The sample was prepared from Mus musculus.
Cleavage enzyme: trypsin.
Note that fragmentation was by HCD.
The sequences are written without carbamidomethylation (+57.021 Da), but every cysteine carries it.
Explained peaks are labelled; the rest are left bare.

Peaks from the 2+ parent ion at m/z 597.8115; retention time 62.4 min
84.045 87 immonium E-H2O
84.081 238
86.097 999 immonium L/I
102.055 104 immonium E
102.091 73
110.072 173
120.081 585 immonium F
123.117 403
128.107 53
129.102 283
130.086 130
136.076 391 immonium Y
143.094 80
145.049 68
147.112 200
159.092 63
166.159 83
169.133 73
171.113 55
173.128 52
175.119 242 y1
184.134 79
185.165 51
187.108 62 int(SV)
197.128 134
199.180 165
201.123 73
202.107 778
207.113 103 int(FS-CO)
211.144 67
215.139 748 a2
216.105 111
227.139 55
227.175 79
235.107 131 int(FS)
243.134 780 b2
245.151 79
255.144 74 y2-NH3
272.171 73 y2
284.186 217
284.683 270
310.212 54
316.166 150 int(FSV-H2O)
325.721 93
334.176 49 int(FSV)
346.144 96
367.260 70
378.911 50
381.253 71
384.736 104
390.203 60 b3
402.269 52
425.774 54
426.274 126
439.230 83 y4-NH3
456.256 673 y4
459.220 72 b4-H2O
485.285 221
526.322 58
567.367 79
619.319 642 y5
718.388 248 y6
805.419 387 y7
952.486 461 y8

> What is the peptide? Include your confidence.
LEFSVYPSPR
Match probability: 0.99

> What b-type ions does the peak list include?
b2 and b3.

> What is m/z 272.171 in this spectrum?
You are looking at y2 at m/z 272.171, which corresponds to the last 2 residues (PR), charge 1+.